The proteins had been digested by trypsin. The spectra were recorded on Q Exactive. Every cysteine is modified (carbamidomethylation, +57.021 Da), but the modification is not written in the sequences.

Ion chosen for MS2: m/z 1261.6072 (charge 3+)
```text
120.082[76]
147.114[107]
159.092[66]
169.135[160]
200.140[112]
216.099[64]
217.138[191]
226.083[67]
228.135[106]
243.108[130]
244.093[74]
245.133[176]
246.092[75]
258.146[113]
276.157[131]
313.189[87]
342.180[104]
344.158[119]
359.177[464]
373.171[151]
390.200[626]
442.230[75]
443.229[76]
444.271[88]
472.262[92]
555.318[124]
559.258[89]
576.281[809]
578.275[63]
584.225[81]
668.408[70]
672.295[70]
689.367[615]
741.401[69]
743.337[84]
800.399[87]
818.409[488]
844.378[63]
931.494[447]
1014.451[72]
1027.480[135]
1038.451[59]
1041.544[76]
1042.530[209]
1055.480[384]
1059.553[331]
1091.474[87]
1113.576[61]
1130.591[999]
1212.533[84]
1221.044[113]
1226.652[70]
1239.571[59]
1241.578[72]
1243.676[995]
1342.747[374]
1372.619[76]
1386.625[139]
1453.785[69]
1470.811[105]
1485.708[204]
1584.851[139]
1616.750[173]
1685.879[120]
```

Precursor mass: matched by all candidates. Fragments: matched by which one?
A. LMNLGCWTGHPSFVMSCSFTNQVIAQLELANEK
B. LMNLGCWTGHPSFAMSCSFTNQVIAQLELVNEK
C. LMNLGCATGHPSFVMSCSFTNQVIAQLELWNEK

C, which is LMNLGCATGHPSFVMSCSFTNQVIAQLELWNEK.

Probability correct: 99%
Interpreted peaks:
147.11  y1+
276.16  y2+
390.20  y3+
576.28  y4+
689.37  y5+
818.41  y6+
931.49  y7+
1059.55  y8+
1130.59  y9+
1243.68  y10+
1342.75  y11+
1470.81  y12+
1584.85  y13+
245.13  b2+
359.18  b3+
472.26  b4+
1055.48  b10+
1239.57  b12+
1386.63  b13+
1485.71  b14+
1616.75  b15+
1221.04  b22++
258.15  y2-H2O+
373.17  y3-NH3+
559.26  y4-NH3+
800.40  y6-H2O+
1041.54  y8-H2O+
1042.53  y8-NH3+
1226.65  y10-NH3+
1453.79  y12-NH3+
672.30  b6-NH3+
844.38  b8-NH3+
1038.45  b10-NH3+
1091.47  b20-NH3++
1212.53  b22-NH3++
217.14  a2+
200.14  NL-CO internal
216.10  TN internal
226.08  NE-H2O internal
228.14  NL internal
243.11  NQ internal
244.09  NE internal
246.09  MN internal
313.19  IAQ internal
342.18  NQV internal
344.16  TNQ internal
442.23  AQLE internal
443.23  TNQV internal
120.08  Imm-F
159.09  Imm-W